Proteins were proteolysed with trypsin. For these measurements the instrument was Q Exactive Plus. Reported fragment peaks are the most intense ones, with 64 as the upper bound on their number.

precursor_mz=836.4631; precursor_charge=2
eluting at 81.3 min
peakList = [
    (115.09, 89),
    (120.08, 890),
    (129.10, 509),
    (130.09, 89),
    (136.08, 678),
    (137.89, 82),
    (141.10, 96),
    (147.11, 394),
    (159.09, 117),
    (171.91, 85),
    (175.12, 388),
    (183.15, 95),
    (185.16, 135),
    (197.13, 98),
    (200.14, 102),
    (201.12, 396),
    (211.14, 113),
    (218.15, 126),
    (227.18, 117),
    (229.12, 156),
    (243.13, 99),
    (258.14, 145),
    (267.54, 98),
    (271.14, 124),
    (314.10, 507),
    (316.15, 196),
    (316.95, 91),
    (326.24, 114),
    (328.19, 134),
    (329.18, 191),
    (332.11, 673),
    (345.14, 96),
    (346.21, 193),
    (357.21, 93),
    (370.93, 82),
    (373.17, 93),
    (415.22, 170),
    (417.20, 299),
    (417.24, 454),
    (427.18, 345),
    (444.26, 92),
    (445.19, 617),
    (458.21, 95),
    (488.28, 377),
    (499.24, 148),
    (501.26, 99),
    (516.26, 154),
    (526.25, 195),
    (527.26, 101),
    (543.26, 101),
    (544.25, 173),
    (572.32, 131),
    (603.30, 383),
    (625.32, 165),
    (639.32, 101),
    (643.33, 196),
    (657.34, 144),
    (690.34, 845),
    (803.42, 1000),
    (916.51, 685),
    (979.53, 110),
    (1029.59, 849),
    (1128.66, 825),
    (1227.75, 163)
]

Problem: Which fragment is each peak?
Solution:
147.11  y1+
218.15  y2+
346.21  y3+
417.24  y4+
488.28  y5+
603.30  y6+
690.34  y7+
803.42  y8+
916.51  y9+
1029.59  y10+
1128.66  y11+
332.11  b3+
445.19  b4+
544.25  b5+
643.33  b6+
129.10  y1-H2O+
130.09  y1-NH3+
200.14  y2-H2O+
201.12  y2-NH3+
329.18  y3-NH3+
314.10  b3-H2O+
427.18  b4-H2O+
526.25  b5-H2O+
625.32  b6-H2O+
417.20  a4+
227.18  int(LL)
229.12  int(DL)
316.15  int(SDL)
326.24  int(VLL)
345.14  int(SDAA)
415.22  int(SDLV)

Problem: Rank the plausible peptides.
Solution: ESDLVVLLISDAAQAK, near certain

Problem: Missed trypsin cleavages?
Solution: Missed cleavages: none.